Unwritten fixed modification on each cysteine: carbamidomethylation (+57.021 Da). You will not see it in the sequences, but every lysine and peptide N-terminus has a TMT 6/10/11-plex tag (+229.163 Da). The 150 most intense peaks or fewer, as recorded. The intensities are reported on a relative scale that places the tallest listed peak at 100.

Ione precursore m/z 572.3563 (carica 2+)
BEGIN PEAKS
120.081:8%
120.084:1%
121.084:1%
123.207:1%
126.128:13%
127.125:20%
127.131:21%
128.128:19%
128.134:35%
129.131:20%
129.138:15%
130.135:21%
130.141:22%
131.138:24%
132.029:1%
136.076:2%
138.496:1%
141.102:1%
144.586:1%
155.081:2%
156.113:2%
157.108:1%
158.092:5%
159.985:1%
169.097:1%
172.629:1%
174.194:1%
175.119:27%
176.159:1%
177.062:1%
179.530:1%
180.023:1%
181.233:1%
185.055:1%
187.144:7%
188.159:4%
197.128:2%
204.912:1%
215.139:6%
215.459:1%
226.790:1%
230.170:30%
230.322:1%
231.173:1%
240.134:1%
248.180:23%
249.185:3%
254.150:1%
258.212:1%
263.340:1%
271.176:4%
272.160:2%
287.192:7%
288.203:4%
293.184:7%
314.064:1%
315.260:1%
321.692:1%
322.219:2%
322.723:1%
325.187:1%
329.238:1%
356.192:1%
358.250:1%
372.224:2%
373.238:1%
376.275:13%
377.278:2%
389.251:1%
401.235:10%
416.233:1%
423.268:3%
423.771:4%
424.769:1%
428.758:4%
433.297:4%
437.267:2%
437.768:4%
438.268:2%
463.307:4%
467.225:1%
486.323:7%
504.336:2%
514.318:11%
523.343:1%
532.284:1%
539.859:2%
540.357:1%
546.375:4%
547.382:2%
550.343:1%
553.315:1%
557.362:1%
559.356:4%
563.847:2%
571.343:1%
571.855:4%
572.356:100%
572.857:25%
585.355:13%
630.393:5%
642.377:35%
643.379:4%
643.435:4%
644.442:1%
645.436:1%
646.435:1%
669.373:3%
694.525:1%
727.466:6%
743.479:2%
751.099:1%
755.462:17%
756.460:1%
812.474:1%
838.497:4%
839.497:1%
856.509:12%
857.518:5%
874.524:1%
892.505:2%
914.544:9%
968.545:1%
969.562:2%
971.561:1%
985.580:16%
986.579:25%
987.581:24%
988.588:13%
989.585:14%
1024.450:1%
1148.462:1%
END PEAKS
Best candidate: GNLAGLTLR
Chance of being right: 0.99
Modified residues: only the fixed ones
Mass error: +0.5 ppm
Intensity explained: 67%
Cleavages seen: 8 of 8
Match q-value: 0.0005
Protein: Calsyntenin-1 (CLSTN1, O94985)
Protein positions: 537-545
Organism: Homo sapiens
Measured neutral mass: 1142.698 Da
Stretches of unproven order: none
Fragment matches: reporter (126.128); reporter (127.125); reporter (127.131); reporter (128.128); reporter (128.134); reporter (129.131); reporter (129.138); reporter (130.135); reporter (130.141); reporter (131.138); y1-18 (157.108); y1-17 (158.092); y1 (175.119); whole tag (230.170); whole tag M+1 (231.173); internal-GLT-18 (254.150); y2-17 (271.176); internal-GLT (272.160); b1 (287.192); y2 (288.203); internal-NLAG (356.192); y3-17 (372.224); a2 (373.238); y3 (389.251); b2 (401.235); a3 (486.323); b3 (514.318); a4 (557.362); y5 (559.356); prec-17(2+) (563.847); prec(2+) (572.356); prec(2+) M+1 (572.857); b4 (585.355); y6 (630.393); b5 (642.377); b5 M+1 (643.379); a6 (727.466); y7 (743.479); b6 (755.462); b6 M+1 (756.460); b7-18 (838.497); b7-18 M+1 (839.497); b7 (856.509); b7 M+1 (857.518)

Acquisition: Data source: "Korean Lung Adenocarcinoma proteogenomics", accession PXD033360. organism=Homo sapiens. Recorded for this sample: material: lung tissue; clinical group: never-smoker lung adenocarcinoma without EGFR or ALK alteration; extract: tryptic peptides, high-pH reversed-phase fraction, global proteome; fraction: 12. Digest: trypsin. Peptides were fragmented with HCD and the spectra were recorded on Q Exactive.